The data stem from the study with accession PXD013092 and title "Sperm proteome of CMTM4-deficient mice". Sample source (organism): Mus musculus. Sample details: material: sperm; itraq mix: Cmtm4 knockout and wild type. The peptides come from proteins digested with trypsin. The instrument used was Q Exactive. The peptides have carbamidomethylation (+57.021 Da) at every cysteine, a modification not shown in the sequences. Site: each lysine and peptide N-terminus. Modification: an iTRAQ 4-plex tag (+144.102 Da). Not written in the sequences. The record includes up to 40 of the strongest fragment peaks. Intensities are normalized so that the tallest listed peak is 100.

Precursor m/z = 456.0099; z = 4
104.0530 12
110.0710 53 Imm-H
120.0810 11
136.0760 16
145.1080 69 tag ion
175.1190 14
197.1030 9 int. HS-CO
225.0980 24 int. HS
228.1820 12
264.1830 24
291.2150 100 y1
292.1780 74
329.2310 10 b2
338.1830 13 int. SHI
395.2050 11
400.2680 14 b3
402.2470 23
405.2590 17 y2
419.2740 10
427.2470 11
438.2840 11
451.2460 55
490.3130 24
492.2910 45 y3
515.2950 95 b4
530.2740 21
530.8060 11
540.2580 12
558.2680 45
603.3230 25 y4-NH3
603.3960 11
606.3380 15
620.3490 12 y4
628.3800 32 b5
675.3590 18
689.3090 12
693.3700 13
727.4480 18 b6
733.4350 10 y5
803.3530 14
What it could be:
- ALADLVHSHIQSNK (confident)
Formula: C74[13C]6H133N23[15N]2O23 | Calculated mass: 1820.0148 Da | Error: -2.4 ppm | Backbone bonds with an ion: 10 of 13 | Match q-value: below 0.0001 | Protein match: Ferrochelatase, mitochondrial (Fech, P22315) | Protein positions: 379-392 | Organism: Mus musculus | Neutral mass: 1820.010 Da | Stretches of unproven order: A1-L2, H7-H9